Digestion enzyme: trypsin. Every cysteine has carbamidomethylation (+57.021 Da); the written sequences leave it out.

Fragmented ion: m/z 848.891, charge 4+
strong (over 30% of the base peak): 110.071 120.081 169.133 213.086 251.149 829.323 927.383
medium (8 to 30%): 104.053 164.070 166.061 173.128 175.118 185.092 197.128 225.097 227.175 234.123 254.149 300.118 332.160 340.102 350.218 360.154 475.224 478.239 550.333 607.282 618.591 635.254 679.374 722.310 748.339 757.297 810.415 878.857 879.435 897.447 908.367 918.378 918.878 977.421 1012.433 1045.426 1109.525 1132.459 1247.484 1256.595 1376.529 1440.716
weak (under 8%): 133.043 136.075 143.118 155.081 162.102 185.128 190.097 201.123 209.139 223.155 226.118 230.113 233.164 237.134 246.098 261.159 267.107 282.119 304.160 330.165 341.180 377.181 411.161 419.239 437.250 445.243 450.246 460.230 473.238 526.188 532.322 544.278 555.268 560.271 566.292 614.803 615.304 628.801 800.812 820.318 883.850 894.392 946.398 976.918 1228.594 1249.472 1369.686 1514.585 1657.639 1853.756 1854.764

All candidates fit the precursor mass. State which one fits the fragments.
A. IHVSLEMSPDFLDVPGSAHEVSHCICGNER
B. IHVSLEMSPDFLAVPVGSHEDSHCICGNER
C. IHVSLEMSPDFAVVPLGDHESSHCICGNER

B
b and y ion matches: 21 for A, 33 for B and 22 for C.

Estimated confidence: near certain
What each peak is: {"104.05": "immonium M", "110.07": "immonium H", "120.08": "immonium F", "133.04": "immonium C(cam)", "169.13": "int. VP-CO", "173.13": "int. SL-CO", "175.12": "y1", "185.09": "int. SP", "185.13": "int. LA", "197.13": "int. VP", "201.12": "int. SL", "209.14": "int. HV-CO", "213.09": "int. PD", "223.16": "a2", "225.10": "int. SH", "233.16": "int. FL-CO", "237.13": "int. HV", "251.15": "b2", "254.15": "int. PVG", "261.16": "int. FL", "267.11": "int. HE", "282.12": "int. GSH", "300.12": "int. SPD", "304.16": "y2", "330.17": "int. SLE", "341.18": "int. PVGS", "350.22": "b3", "360.15": "int. PDF", "411.16": "int. GSHE", "419.24": "b4-H2O", "437.25": "b4", "473.24": "int. PDFL", "475.22": "y4", "478.24": "int. PVGSH", "532.32": "b5-H2O", "544.28": "int. PDFLA", "550.33": "b5", "555.27": "b10 2+", "607.28": "int. PVGSHE", "618.59": "y16 3+", "628.80": "b11 2+", "635.25": "y5", "679.37": "b6", "748.34": "y6", "757.30": "y12 2+", "800.81": "y13 2+", "810.42": "b7", "820.32": "y14-H2O 2+", "829.32": "y14 2+", "878.86": "y15 2+", "879.44": "b8-H2O", "897.45": "b8", "908.37": "y7", "918.38": "y16-H2O 2+", "918.88": "y16-NH3 2+", "927.38": "y16 2+", "976.92": "y17 2+", "977.42": "y17 2+ isotope", "1012.43": "y18 2+", "1045.43": "y8", "1109.53": "b10", "1132.46": "y9", "1228.59": "a11", "1247.48": "y10", "1256.60": "b11", "1369.69": "b12", "1376.53": "y11", "1440.72": "b13", "1657.64": "y14", "1853.76": "y16", "1854.76": "y16 isotope"}